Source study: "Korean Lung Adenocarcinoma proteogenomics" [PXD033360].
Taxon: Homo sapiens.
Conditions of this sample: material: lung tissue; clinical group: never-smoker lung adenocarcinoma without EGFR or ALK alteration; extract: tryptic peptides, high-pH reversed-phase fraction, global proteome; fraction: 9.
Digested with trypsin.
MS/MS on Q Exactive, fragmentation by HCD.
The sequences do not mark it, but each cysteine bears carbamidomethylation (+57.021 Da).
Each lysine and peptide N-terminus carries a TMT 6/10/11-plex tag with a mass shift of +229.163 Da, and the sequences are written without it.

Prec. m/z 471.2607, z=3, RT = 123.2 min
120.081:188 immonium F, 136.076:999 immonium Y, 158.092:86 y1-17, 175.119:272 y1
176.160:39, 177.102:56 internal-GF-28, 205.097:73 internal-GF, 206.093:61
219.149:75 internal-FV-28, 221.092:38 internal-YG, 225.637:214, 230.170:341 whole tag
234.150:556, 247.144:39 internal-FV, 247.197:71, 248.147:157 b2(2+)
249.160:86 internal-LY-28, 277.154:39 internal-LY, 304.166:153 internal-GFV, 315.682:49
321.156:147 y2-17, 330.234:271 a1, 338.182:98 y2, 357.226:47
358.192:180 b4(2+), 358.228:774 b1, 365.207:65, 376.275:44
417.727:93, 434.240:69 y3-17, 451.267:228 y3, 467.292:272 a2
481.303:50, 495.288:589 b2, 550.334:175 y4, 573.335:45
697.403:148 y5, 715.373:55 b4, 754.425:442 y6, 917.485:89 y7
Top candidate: QHYGFVLYR - 99%
Modifications: only the fixed ones
Elemental formula: C65[13C]4H99N16[15N]O15
Error: -0.6 ppm
Explained intensity: 82%
Bond coverage: 8 of 8
Order not shown by the fragments: none